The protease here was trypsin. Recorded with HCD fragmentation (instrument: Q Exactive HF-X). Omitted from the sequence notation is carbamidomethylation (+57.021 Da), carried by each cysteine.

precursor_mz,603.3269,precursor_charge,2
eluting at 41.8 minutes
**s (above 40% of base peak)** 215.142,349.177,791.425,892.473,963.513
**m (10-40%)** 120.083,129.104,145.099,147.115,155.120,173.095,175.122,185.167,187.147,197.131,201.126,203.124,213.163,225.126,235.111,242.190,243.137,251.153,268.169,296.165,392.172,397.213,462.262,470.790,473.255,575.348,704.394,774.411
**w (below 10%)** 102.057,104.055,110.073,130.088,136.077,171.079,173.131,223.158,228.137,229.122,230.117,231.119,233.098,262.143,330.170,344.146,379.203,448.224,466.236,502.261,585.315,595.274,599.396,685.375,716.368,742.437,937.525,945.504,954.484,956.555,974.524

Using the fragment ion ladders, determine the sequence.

For the precursor at m/z 603.3269 in charge state 2+, the neutral mass is 1204.639 Da.

y series, read from the C-terminus, beginning at water plus a proton (19.018):
y1 147.115: +128.097 = K
y2 262.143: +115.028 = D
y3 349.177: +87.034 = S
y4 462.262: +113.085 = L/I
y5 575.348: +113.086 = L/I
y6 704.394: +129.046 = E
y7 791.425: +87.031 = S
y8 892.473: +101.048 = T
y9 963.513: +71.040 = A
MH+ exceeds the last y ion by 242.13, corresponding to maybe E + L/I, or K + N; order not shown

The b series is read from the N-terminus and starts from a proton (1.007):
b2 243.137: +242.130 = maybe E + L/I, or K + N; order not shown
b 502.261: +259.124 = maybe K + M; order not shown

From these steps alone: <242.130>ATSELLSDK. Each L may be isoleucine.

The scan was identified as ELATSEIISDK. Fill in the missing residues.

EL accounts for the 242.130 gap (calc. 242.127).
Total: 1204.619 Da calculated, 1204.639 Da from the precursor.

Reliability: 99%
Peaks accounted for:
215.142: a2
791.425: y7
963.513: y9
349.177: y3
892.473: y8
243.137: b2
462.262: y4
129.104: y1-H2O
147.115: y1
397.213: b4-H2O
704.394: y6
575.348: y5
225.126: b2-H2O
296.165: b3-H2O
173.095: int AT
145.099: int AT-CO
201.126: int IS
473.255: y9-H2O++
173.131: int IS-CO
262.143: y2
102.057: a1
130.088: y1-NH3
330.170: int SEI
502.261: b5
945.504: y9-H2O